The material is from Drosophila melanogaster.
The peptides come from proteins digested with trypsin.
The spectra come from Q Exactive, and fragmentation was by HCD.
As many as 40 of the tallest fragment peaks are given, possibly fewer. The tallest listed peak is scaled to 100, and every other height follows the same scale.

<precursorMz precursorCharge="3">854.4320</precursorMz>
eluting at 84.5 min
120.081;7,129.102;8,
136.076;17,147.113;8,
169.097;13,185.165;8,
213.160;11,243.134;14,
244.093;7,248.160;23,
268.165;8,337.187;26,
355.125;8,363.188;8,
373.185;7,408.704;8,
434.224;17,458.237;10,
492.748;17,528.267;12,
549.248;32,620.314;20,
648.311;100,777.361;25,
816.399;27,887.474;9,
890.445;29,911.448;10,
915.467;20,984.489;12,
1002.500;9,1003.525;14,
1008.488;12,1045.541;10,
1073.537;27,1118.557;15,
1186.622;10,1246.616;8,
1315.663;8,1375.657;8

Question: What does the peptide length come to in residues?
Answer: 23 residues in total.

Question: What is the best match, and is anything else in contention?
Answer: RDNYVPAVSALEQDIIEVDADTK
Chance of being right: 0.98

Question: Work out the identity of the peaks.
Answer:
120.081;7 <?>,129.102;8 <y(1)-H2O>,
136.076;17 <imm(Y)>,147.113;8 <y(1)>,
169.097;13 <int(PA)>,185.165;8 <?>,
213.160;11 <?>,243.134;14 <int(LE)>,
244.093;7 <int(QD)>,248.160;23 <y(2)>,
268.165;8 <int(VPA)>,337.187;26 <?>,
355.125;8 <?>,363.188;8 <y(3)>,
373.185;7 <b(6)++>,408.704;8 <b(7)++>,
434.224;17 <y(4)>,458.237;10 <b(8)++>,
492.748;17 <b(9)-H2O++>,528.267;12 <b(10)-H2O++>,
549.248;32 <?>,620.314;20 <a(5)>,
648.311;100 <b(5)>,777.361;25 <y(7)>,
816.399;27 <b(7)>,887.474;9 <a(8)>,
890.445;29 <y(8)>,911.448;10 <?>,
915.467;20 <b(8)>,984.489;12 <b(9)-H2O>,
1002.500;9 <b(9)>,1003.525;14 <y(9)>,
1008.488;12 <?>,1045.541;10 <a(10)>,
1073.537;27 <b(10)>,1118.557;15 <y(10)>,
1186.622;10 <b(11)>,1246.616;8 <y(11)>,
1315.663;8 <b(12)>,1375.657;8 <y(12)>

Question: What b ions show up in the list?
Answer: b5, b6, b7, b8, b9, b10, b11 and b12.

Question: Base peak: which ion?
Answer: m/z 648.311 is b(5): the first 5 residues (RDNYV), charge 1+.

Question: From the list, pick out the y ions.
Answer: y1, y2, y3, y4, y7, y8, y9, y10, y11 and y12.